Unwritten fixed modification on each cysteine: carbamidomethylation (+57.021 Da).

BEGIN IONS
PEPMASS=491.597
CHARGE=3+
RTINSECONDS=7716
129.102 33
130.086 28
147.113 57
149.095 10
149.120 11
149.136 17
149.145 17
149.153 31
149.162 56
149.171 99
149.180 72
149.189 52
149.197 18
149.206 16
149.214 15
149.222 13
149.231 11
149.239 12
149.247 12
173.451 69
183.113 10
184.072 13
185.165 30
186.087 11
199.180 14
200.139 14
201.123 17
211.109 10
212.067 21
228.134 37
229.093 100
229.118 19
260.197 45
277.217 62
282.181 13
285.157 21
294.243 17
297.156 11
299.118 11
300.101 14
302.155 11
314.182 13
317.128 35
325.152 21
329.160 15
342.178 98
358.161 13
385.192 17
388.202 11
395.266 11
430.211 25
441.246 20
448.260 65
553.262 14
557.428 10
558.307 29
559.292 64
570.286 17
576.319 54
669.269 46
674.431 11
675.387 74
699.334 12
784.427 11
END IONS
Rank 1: NNIVEEVVQGMIK
Certainty: very high
Modified residues: none; Elemental formula: C63H109N17O21S; Calculated mass: 1471.7705 Da; Explained intensity: 46%; Bond coverage: 10 of 12
Assignments: y1-H2O 129.102, y1-NH3 130.086, y1 147.113, b2-NH3 212.067, b2 229.093, y2 260.197, internal-VQG 285.157, internal-GMI 302.155, a3 314.182, internal-QGM 317.128, b3-NH3 325.152, b3 342.178, internal-VEE 358.161, internal-QGMI 430.211, b4 441.246, y4 448.260, b5-NH3 553.262, y5-NH3 559.292, b5 570.286, y5 576.319, y6 675.387, b6 699.334

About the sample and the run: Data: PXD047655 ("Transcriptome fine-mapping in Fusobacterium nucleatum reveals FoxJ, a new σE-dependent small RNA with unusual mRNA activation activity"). Species sampled: Fusobacterium nucleatum subsp. nucleatum ATCC 23726. Sample conditions: strain: ATCC 23726; material: cells; genome: NZ_CP028109.1. The enzyme used for digestion was trypsin. How were the spectra acquired? On Orbitrap Fusion, using HCD.